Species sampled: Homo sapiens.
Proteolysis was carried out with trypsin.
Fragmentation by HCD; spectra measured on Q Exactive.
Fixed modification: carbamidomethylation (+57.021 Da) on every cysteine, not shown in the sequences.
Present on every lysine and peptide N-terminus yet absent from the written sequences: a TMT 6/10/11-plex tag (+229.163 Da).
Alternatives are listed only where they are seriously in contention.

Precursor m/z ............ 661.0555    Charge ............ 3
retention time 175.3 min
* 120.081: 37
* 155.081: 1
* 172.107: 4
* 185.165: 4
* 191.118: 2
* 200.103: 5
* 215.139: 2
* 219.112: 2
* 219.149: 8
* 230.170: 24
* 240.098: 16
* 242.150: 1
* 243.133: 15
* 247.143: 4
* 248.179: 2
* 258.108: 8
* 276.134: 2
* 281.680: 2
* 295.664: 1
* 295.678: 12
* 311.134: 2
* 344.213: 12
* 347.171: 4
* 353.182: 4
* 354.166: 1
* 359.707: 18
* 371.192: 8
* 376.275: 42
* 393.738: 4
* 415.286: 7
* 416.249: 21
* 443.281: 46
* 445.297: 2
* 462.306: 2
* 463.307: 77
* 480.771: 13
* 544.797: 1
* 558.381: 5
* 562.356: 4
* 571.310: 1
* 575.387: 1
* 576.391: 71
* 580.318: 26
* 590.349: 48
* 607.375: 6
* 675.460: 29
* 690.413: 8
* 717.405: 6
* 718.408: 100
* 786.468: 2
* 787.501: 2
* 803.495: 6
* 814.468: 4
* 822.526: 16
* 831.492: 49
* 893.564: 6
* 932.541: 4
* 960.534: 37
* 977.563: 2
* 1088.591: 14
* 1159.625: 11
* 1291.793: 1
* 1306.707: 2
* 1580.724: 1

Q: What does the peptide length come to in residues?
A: The peptide has 13 residues.

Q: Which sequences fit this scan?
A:
1) NVFQLEQAFVLSK	confident

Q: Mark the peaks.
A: 120.081 [imm. F]; 172.107 [int QA-28]; 191.118 [int AF-28]; 200.103 [int QA]; 215.139 [int LE-28]; 219.112 [int AF]; 219.149 [int VF-28]; 230.170 [intact tag]; 240.098 [int EQ-18]; 242.150 [int QL]; 243.133 [int LE]; 247.143 [int VF]; 258.108 [int EQ]; 276.134 [int FQ]; 344.213 [b(1)]; 347.171 [int QAF]; 353.182 [int QLE-18]; 371.192 [int QLE]; 376.275 [y(1)]; 415.286 [a(2)]; 443.281 [b(2)]; 445.297 [y(2)-18]; 463.307 [y(2)]; 558.381 [y(3)-18]; 562.356 [a(3)]; 576.391 [y(3)]; 590.349 [b(3)]; 675.460 [y(4)]; 690.413 [a(4)]; 718.408 [b(4)]; 803.495 [a(5)]; 814.468 [b(5)-17]; 822.526 [y(5)]; 831.492 [b(5)]; 893.564 [y(6)]; 932.541 [a(6)]; 960.534 [b(6)]; 1088.591 [b(7)]; 1159.625 [b(8)]; 1306.707 [b(9)]